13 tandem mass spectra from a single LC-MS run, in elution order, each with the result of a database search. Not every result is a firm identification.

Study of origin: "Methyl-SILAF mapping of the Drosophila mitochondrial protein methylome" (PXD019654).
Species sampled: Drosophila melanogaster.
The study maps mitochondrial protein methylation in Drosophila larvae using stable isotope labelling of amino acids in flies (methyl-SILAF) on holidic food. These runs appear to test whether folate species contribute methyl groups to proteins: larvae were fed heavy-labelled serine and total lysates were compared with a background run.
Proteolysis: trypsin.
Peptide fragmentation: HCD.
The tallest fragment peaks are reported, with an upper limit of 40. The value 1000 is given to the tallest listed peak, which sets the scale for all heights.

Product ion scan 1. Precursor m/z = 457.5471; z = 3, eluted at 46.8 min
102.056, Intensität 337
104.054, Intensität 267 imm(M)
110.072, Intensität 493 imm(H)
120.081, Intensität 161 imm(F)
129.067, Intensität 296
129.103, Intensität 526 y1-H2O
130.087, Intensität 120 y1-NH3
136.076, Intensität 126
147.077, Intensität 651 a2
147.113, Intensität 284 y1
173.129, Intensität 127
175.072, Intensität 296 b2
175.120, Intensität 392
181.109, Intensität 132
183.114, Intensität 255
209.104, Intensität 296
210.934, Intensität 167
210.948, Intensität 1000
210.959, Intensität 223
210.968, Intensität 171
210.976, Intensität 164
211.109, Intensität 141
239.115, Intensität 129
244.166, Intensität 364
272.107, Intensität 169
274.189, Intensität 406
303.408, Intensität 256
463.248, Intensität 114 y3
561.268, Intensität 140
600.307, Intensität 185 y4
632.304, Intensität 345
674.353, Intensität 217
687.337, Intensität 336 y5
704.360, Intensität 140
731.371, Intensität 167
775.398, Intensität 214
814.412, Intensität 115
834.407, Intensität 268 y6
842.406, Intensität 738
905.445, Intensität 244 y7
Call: SSGTMAFSHC(cam)RK selected as M+2, confident
Residues whose order the peaks leave open: G3-M5, C10-R11

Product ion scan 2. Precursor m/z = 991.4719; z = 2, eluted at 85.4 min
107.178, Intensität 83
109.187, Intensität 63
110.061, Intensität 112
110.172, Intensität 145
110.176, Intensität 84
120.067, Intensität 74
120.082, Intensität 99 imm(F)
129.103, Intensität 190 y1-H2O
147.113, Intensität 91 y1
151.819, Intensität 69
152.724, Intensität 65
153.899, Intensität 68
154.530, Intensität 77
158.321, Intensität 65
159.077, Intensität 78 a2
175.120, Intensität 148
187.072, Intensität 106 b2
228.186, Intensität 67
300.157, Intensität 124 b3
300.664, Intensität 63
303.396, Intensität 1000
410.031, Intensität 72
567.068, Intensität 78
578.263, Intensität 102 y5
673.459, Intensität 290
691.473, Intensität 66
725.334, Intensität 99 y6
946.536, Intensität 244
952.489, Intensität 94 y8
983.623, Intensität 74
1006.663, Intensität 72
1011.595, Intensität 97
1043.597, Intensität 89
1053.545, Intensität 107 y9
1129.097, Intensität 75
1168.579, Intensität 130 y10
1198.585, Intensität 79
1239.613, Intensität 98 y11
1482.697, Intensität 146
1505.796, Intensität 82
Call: GELAQDEAN(deam)TKVFC(cam)VGDK, leaning; or GELAQDEANTKVFC(cam)VGDK selected as M+1, doubtful
Protein match: ATP synthase subunit gamma, mitochondrial (ATPsyngamma, O01666)

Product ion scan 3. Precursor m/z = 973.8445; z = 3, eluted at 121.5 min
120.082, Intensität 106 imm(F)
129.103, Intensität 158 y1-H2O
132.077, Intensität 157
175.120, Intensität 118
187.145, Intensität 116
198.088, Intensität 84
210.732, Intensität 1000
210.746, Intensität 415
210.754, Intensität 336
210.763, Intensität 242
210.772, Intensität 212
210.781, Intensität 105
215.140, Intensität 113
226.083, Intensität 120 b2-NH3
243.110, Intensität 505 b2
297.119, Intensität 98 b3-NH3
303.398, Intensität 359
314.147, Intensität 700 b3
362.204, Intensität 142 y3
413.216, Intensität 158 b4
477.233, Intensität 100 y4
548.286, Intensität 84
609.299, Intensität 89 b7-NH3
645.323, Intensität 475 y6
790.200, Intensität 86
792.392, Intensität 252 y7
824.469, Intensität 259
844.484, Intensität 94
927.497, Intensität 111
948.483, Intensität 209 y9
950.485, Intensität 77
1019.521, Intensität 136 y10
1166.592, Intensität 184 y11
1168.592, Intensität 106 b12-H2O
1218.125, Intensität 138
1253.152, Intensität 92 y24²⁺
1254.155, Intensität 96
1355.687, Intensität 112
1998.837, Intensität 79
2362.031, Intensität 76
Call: NQAVAAAGSYRPQQPLVFAGVFPADQSK selected as M+2, fairly confident
Residues whose order the peaks leave open: N1-Q2, A5-V17, G20-V21, P23-A24, Q26-K28

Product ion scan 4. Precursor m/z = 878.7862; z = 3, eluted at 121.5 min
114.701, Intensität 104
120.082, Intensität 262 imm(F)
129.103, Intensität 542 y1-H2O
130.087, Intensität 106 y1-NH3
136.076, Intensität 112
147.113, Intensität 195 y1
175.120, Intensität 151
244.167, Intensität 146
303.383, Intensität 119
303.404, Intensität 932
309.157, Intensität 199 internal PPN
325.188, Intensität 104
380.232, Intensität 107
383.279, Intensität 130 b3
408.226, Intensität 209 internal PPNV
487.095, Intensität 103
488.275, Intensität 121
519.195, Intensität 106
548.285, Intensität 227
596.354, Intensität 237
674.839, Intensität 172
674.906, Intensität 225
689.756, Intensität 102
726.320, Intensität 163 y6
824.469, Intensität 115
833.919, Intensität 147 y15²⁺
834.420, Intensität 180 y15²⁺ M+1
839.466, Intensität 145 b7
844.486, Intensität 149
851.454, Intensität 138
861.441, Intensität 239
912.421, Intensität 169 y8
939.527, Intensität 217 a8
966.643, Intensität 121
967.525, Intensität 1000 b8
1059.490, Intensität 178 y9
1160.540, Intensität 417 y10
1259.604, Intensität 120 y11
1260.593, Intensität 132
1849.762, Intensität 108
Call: LIRPTEEQPPNVVTFSVSMEMTK selected as M+1, fairly confident
Protein match: Large ribosomal subunit protein uL23m (mRpL23, Q9W021)
Residues whose order the peaks leave open: L1-R3, P4-E7, P9-V12, S16-V17, S18-T22

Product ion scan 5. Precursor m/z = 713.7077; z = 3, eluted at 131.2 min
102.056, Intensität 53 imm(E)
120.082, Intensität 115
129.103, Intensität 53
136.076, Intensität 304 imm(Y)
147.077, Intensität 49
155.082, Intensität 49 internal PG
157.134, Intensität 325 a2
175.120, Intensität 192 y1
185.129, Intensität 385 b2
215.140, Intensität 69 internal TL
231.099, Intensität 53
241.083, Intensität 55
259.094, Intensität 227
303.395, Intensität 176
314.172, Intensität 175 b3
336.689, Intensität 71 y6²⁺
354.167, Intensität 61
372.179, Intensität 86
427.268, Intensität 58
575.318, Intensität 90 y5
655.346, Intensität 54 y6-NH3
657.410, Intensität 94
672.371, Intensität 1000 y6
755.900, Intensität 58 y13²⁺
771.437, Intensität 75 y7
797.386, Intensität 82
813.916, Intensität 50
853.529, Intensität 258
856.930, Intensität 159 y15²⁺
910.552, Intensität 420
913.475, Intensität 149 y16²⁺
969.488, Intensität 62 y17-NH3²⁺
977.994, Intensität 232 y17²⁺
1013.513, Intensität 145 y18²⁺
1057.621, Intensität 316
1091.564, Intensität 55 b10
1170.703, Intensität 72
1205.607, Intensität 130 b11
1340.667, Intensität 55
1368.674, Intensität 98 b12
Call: LAEISDVLVENYVPGTLER plus a sodium ion in place of a proton (+21.982 Da), site not determined, fairly confident
Protein match: LP04613p (Dmel\CG10877, Q9VDL4)

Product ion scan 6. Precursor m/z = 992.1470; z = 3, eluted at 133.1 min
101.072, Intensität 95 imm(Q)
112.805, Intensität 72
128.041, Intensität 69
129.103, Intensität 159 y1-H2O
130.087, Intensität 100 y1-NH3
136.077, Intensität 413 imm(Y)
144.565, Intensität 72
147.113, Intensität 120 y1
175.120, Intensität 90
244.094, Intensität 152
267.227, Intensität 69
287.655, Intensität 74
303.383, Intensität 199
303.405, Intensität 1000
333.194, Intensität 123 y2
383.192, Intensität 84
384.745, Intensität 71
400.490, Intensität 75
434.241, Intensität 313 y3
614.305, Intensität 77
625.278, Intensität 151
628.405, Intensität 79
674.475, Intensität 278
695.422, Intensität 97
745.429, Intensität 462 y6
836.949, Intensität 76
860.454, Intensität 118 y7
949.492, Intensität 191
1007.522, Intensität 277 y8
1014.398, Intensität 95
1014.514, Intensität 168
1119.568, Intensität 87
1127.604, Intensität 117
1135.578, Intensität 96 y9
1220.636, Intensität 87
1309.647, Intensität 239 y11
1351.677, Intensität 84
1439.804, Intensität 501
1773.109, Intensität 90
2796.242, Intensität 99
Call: ATGVGNAAMGASGINEYVSSQFDPTITWK selected as M+2, leaning; or ATGVGNAAMGASGIN(deam)EYVSSQFDPTITWK selected as M+1, doubtful; or ATGVGN(deam)AAMGASGINEYVSSQFDPTITWK selected as M+1, doubtful

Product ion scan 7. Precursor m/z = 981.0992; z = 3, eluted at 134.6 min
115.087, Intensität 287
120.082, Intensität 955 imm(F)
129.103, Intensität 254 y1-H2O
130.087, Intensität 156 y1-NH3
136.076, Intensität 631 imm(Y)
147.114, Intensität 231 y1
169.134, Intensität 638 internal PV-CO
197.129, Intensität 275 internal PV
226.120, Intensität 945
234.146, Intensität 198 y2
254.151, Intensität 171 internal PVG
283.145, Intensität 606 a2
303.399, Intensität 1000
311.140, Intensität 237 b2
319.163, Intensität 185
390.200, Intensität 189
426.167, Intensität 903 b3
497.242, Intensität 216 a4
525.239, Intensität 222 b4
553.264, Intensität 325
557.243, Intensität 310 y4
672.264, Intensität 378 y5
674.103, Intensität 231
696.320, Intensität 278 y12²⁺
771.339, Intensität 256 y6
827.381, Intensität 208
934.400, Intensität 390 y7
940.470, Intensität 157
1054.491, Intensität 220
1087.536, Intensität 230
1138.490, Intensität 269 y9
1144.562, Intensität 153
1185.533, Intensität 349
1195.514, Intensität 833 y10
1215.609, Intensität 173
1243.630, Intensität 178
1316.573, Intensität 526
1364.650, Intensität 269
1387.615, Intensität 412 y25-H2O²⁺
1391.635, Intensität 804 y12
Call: FYDVFDADSVNSSTPVGGFYVDC(cam)YSK selected as M+2, tentative; or FYDVFDADSVN(deam)SSTPVGGFYVDC(cam)YSK selected as M+1, doubtful
Protein match: LD37516p (Dmel\CG11771, Q9VC06)

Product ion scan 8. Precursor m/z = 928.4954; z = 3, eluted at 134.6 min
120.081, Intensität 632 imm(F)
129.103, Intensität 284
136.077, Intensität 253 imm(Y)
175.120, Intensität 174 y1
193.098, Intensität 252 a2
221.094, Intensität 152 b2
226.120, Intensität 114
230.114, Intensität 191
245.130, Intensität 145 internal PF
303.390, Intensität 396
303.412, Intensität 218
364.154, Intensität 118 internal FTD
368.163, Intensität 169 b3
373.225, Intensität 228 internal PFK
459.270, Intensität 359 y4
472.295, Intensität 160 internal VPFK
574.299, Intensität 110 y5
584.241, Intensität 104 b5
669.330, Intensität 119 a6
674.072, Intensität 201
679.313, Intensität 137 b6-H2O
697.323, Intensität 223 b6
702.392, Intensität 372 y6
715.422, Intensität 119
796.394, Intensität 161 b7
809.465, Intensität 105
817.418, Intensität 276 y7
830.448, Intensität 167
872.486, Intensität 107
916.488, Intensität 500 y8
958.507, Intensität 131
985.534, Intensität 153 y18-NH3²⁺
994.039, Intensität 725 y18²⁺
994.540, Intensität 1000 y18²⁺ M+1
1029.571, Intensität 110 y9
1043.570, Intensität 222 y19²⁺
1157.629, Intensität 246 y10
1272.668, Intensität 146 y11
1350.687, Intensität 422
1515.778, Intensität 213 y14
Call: GYFTDLVPFKVSGVDQIVDKDNGIR selected as M+1, confident
Protein match: acetyl-CoA C-acyltransferase (Mtpbeta, O77466)
Residues whose order the peaks leave open: G1-Y2, T4-D5, P8-V11, S12-V14, N22-I24

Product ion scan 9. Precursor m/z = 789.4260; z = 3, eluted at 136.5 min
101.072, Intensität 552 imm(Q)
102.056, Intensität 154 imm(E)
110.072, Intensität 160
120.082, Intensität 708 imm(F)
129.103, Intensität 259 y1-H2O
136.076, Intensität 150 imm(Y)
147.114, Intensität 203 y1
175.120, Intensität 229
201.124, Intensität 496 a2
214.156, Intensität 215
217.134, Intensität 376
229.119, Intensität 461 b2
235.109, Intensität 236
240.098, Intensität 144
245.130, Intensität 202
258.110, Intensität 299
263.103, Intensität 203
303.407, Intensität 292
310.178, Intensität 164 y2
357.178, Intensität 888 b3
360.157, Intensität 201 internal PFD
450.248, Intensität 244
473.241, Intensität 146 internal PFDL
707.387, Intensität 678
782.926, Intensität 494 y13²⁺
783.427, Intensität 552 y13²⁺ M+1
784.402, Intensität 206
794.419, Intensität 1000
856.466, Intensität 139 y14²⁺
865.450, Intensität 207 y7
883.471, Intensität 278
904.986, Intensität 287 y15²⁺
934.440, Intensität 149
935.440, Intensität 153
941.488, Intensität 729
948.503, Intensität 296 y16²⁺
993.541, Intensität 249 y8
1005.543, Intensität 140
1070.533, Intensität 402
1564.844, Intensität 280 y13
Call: VEQISPFPFDLVKEQANLYK selected as M+1, confident
Protein match: 2-oxoglutarate dehydrogenase, mitochondrial (Ogdh1, A8JNU6)
Residues whose order the peaks leave open: V1-E2, P8-V12, E14-L18

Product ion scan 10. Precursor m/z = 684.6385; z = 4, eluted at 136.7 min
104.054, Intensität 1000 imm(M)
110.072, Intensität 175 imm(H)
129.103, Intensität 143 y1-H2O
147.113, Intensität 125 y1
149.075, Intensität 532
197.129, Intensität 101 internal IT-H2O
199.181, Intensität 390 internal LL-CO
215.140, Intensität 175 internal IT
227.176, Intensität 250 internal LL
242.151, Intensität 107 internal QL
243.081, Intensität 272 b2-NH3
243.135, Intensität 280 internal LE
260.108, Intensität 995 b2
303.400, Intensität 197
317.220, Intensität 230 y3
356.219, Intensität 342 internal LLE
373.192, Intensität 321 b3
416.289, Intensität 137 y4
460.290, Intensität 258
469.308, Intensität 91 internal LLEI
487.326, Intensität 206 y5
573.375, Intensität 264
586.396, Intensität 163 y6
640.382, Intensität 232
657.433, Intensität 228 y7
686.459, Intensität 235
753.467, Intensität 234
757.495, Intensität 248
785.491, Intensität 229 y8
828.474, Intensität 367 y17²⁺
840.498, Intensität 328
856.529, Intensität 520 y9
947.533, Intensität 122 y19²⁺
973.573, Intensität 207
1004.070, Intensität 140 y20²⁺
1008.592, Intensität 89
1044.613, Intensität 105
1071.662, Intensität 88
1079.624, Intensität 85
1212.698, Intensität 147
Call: MQLLEIITHPGTSKDTIAQAVAVGLK selected as M+1, confident
Protein match: Trifunctional enzyme subunit alpha, mitochondrial (Mtpalpha, Q9V397)
Residues whose order the peaks leave open: M1-Q2, L4-I6, T8-H9, P10-I17, G24-L25

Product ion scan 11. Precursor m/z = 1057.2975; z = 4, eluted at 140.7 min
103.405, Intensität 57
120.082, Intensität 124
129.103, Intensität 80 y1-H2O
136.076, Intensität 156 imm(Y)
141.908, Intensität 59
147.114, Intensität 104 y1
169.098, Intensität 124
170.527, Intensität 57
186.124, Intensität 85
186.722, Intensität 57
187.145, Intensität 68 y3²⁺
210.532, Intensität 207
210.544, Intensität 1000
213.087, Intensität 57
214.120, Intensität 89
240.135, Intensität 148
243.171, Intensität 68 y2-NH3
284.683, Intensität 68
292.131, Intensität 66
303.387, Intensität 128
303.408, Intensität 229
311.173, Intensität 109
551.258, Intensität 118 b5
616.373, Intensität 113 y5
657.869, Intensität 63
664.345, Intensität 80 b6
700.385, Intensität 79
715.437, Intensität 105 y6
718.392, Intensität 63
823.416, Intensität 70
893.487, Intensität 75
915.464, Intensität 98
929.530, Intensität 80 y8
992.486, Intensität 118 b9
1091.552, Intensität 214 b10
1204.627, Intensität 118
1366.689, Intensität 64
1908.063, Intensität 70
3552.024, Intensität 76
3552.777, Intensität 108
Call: EHANVIQEAVYQTIVNDAIRTPDIGGTNSSTDVVENILK selected as M+2, leaning; or EHANVIQEAVYQTIVN(deam)DAIRTPDIGGTNSSTDVVENILK selected as M+1, doubtful; or EHANVIQEAVYQTIVNDAIRTPDIGGTN(deam)SSTDVVENILK selected as M+1, doubtful
Protein match: Isocitrate dehydrogenase (NAD(+)) 3 non-catalytic subunit gamma, isoform A (Idh3g, Q8MT18)

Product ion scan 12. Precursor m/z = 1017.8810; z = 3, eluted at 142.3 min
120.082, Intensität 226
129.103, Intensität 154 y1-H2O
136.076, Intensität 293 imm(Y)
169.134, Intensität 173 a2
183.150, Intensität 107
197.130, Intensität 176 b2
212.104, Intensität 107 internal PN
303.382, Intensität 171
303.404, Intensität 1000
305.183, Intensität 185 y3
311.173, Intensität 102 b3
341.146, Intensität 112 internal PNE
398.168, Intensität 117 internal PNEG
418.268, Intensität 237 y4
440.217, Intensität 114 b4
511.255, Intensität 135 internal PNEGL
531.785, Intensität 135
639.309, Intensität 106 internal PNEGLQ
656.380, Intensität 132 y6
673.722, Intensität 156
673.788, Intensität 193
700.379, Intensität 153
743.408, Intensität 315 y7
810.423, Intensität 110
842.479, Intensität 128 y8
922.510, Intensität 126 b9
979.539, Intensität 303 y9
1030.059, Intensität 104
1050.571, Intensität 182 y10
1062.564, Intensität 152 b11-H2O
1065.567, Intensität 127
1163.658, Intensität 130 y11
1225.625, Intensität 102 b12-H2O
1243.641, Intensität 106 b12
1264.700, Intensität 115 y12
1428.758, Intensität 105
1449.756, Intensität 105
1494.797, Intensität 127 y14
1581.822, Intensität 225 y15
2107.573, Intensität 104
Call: VPNEGLQAIASYLLSTETLAHVSTHLGTK selected as M+1, confident
Protein match: Large ribosomal subunit protein mL44 (mRpL44, Q7K141)
Residues whose order the peaks leave open: V1-P2, G5-I9, A10-Y12, T16-E17, T24-H25, G27-K29

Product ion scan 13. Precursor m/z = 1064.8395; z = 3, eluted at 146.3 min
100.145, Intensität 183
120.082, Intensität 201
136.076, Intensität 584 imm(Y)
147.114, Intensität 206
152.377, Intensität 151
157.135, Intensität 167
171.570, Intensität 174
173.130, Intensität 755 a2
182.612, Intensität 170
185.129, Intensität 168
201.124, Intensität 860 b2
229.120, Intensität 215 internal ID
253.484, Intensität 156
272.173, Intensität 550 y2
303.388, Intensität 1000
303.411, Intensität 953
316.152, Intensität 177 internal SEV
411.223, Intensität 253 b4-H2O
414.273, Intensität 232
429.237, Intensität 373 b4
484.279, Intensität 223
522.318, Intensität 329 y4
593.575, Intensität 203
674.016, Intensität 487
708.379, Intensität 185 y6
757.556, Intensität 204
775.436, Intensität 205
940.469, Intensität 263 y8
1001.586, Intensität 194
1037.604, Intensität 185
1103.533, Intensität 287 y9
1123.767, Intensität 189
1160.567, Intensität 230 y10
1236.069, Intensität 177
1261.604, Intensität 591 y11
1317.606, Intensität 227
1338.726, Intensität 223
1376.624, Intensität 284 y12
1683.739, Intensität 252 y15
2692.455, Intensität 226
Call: SLIDMYSEVLDELSGYDTGYTMADHLPR selected as M+1, fairly confident
Residues whose order the peaks leave open: S1-L2, I3-D4, M5-L13, S14-Y16, T21-M22, A23-D24, H25-L26, P27-R28